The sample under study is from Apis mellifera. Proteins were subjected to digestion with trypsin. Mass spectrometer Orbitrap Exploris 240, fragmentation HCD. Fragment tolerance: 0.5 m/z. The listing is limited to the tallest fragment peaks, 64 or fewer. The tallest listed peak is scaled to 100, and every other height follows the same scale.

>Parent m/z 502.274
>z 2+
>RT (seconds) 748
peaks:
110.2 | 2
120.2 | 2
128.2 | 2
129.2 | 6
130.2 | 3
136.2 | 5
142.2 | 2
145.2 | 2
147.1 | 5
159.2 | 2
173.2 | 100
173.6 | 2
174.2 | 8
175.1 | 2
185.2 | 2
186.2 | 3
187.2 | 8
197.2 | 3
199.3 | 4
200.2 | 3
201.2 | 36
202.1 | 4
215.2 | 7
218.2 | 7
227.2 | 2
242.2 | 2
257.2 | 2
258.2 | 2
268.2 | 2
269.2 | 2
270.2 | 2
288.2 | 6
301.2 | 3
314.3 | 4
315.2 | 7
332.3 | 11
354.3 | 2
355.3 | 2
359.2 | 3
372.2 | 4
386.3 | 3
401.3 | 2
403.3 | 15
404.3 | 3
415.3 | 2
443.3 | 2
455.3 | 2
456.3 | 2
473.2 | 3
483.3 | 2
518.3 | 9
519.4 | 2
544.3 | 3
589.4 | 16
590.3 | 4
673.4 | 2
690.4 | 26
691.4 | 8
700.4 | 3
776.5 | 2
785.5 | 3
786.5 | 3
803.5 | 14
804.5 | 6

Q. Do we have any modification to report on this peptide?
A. The answer is no.

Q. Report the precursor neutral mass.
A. The value is 1002.533 Da, the product of (m/z − 1.00728) and 2.

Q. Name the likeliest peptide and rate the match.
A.
  SLLTADANAK (prob. 99%)

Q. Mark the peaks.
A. 147.1 y1 | 218.2 y2 | 332.3 y3 | 403.3 y4 | 518.3 y5 | 589.4 y6 | 690.4 y7 | 803.5 y8 | 201.2 b2 | 129.2 y1-H2O | 315.2 y3-NH3 | 386.3 y4-NH3 | 785.5 y8-H2O | 173.2 a2 | 404.3 y4 M+1 | 519.4 y5 M+1 | 590.3 y6 M+1 | 691.4 y7 M+1 | 804.5 y8 M+1

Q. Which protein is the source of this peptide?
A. Aconitate hydratase, mitochondrial (408446, A0A7M7R2P2), residues 330 to 339.

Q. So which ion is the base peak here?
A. The ion a2 accounts for m/z 173.2: the first 2 residues (SL), charge 1+, minus CO.